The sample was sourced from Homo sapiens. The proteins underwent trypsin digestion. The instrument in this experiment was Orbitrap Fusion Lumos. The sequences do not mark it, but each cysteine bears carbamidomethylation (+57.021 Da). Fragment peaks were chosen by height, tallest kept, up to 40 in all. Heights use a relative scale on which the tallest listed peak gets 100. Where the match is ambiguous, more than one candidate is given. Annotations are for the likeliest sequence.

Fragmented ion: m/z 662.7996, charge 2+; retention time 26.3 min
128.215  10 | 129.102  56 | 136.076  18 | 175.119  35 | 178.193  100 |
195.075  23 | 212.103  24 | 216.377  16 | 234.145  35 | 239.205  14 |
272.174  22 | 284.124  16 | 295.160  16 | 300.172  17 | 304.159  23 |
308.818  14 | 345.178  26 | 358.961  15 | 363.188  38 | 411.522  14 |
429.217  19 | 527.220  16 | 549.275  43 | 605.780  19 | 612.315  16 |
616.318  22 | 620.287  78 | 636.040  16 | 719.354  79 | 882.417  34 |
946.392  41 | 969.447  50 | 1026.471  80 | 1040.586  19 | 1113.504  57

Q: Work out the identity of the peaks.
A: y1 +R 175.12 | y2 +P 272.17 | y5 +SCT 620.29 | y6 +V 719.35 | y7 +Y 882.42 | y8 +S 969.45 | y9 +G 1026.47 | y10 +S 1113.50 | y11²⁺ +P 605.78 | b2 +NP 212.10 | b2-NH3 195.08 | imm(Y) 136.08

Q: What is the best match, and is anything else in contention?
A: NPSGSYVSCTPR
P(correct): 99%

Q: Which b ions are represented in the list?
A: b2.

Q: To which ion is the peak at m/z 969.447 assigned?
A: m/z 969.447 corresponds to y8, i.e. the last 8 residues (SYVSCTPR), charge 1+.

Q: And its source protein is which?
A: Disintegrin and metalloproteinase domain-containing protein 15 (ADAM15, Q13444), residues 563 to 574.